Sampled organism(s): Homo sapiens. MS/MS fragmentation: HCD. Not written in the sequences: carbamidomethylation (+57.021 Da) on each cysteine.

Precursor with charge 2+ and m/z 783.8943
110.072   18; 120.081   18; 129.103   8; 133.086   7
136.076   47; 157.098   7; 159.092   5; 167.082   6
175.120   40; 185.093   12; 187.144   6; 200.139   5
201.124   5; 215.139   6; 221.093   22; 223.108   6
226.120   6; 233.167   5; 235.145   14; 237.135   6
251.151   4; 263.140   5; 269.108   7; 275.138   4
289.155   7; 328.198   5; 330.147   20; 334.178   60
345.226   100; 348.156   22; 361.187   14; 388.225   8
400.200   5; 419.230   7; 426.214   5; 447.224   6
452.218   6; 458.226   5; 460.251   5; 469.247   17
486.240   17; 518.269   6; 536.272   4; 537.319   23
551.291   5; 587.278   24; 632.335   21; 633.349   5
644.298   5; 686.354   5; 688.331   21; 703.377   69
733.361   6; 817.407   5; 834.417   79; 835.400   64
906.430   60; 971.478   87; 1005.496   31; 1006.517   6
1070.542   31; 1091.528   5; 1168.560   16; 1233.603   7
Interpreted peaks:
175.120	y1
345.226	y3
460.251	y4
632.335	y6
703.377	y7
834.417	y8
971.478	y9
486.240	y9^2
1070.542	y10
1233.603	y11
221.093	b2
334.178	b3
733.361	b6
328.198	y3-NH3
686.354	y7-NH3
235.145	internal YV-CO
237.135	internal VH
263.140	internal YV
269.108	internal HM
400.200	internal YVH
110.072	immonium H
136.076	immonium Y
Proposed peptide: YGLYVHMATADGLR
Estimated probability: 99%
Competing matches: -
Mass error: +5.1 ppm | Backbone bonds with an ion: 10 of 13 | Protein match: Neutral alpha-glucosidase AB (GANAB, Q14697) | Stretches of unproven order: Y1-G2, T9-A10, G12-L13